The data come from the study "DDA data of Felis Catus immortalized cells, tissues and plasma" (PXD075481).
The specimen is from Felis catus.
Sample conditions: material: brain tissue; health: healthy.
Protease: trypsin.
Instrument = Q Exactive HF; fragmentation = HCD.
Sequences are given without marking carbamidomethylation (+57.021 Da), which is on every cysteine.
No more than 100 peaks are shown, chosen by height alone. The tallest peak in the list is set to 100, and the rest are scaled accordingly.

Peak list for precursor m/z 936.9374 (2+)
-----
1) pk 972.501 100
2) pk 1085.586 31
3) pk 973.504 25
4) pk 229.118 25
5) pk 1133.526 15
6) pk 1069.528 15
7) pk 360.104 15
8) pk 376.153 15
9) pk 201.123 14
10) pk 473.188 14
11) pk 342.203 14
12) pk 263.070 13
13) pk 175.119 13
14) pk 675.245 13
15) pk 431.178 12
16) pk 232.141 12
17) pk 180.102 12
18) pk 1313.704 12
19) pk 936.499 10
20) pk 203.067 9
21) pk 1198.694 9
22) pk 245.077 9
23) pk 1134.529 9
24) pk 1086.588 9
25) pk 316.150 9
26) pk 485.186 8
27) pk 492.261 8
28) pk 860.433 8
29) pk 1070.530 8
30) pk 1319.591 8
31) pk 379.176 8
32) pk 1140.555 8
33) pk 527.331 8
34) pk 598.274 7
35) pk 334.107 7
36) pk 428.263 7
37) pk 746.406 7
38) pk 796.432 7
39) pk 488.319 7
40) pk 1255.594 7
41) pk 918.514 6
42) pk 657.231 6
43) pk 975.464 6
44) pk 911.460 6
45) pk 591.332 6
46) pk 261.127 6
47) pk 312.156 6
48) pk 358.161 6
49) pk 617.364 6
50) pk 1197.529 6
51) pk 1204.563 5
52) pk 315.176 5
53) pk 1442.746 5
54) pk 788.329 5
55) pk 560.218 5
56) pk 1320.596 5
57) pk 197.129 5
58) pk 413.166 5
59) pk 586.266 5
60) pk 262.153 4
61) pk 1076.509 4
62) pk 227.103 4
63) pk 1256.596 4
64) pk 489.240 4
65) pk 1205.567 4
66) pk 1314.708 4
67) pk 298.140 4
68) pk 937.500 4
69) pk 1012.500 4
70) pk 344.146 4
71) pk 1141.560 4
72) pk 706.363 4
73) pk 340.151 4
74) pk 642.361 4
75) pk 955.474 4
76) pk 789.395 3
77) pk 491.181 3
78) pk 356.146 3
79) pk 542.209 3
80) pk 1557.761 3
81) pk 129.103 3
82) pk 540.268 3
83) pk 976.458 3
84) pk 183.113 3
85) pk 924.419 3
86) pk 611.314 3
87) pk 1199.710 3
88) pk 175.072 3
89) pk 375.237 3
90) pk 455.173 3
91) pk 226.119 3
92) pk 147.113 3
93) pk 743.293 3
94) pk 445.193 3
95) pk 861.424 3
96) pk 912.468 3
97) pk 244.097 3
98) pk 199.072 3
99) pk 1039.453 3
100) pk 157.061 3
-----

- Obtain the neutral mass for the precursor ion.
  M = (m/z − 1.00728) × 2 = 1871.860 Da.

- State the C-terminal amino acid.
  Arginine, written R.

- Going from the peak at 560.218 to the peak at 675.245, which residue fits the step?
  The spacing of 115.027 matches aspartate (D), whose residue mass is 115.027.

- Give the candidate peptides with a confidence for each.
  SDLDEDIIPEEEIISR [90%]

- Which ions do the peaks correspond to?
  a2	175.072
y1	175.119
b2	203.067
y2	262.153
b3-H2O	298.140
b3	316.150
LDE-H2O internal	340.151
DII internal	342.203
DLD internal	344.146
PEE internal	356.146
LDE internal	358.161
DED internal	360.104
y3	375.237
b4-H2O	413.166
b4	431.178
DLDE internal	473.188
PEEE internal	485.186
y4	488.319
b5-H2O	542.209
b5	560.218
y10-NH3^2+	591.332
PEEEI internal	598.274
y5	617.364
b6-H2O	657.231
b6	675.245
y6	746.406
b7	788.329
y8-NH3	955.474
y8	972.501
y8 13C	973.504
y9	1085.586
y9 13C	1086.588
y11	1313.704
y11 13C	1314.708
y12	1442.746
y13	1557.761